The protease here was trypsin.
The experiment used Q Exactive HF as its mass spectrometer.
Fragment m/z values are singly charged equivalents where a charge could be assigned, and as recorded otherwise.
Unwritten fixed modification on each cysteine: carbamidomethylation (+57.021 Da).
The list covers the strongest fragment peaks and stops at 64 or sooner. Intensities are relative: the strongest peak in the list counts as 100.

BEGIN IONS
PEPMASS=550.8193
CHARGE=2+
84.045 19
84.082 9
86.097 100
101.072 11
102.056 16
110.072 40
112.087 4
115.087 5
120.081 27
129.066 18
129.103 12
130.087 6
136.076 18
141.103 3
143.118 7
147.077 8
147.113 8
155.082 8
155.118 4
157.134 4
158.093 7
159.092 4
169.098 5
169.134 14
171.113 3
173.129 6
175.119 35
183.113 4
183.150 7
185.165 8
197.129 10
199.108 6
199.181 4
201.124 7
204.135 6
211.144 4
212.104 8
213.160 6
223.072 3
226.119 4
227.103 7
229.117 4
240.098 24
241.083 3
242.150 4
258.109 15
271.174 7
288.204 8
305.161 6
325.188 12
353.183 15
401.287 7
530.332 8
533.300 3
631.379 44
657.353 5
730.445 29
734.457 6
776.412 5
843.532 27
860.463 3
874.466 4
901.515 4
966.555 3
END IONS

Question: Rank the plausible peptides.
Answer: {"EQLVTELIR": "99%"}

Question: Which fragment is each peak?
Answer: 86.097 imm L/I, 631.379 y5, 175.119 y1, 730.445 y6, 843.532 y7, 240.098 b2-H2O, 84.045 imm E-H2O, 102.056 a1, 353.183 b3-H2O, 258.109 b2, 101.072 imm Q, 288.204 y2, 185.165 internal-LV-CO, 530.332 y4, 271.174 y2-NH3, 401.287 y3, 201.124 internal-VT, 158.093 y1-NH3, 213.160 internal-LV, 173.129 internal-VT-CO, 242.150 internal-QL, 183.113 internal-VT-H2O, 112.087 imm R-NH3, 241.083 b2-NH3

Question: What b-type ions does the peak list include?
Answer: b2.

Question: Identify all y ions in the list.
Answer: y1, y2, y3, y4, y5, y6 and y7.

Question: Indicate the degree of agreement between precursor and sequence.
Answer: theoretical_mz=550.8191; error=+0.3 ppm.

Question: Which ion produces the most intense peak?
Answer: You are looking at imm L/I at m/z 86.097, which corresponds to the immonium ion of leucine or isoleucine.